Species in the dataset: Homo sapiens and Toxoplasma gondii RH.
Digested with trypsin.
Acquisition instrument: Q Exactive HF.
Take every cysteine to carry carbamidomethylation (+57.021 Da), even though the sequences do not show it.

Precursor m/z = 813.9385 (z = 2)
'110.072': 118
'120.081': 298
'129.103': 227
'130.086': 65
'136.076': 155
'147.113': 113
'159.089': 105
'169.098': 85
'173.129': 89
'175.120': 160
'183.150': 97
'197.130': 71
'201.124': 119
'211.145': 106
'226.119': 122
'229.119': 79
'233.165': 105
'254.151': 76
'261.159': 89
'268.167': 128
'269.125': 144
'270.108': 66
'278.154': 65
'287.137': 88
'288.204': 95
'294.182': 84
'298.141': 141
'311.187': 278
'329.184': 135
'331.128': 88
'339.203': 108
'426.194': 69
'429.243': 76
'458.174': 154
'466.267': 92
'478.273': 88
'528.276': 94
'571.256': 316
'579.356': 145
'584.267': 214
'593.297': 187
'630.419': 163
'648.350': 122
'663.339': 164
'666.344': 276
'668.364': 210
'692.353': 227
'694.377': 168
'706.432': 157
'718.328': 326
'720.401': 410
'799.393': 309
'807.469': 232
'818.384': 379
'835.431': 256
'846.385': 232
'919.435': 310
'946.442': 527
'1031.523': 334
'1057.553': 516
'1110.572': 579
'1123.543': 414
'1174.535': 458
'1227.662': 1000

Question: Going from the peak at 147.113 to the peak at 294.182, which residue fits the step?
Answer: They sit 147.069 apart, and that matches phenylalanine (F) (residue mass 147.068).

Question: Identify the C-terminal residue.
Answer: Residue: lysine (K).

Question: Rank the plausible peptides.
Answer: GAASIGISYIDLATFK (90%)

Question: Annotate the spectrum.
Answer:
y1 147.113
y2 294.182
y4 466.267
y5 579.356
y6 694.377
y7 807.469
y9 1057.553
y11 1227.662
b4 287.137
y1-H2O 129.103
y1-NH3 130.086
b4-H2O 269.125
int. ASIG 329.184
imm. F 120.081
imm. Y 136.076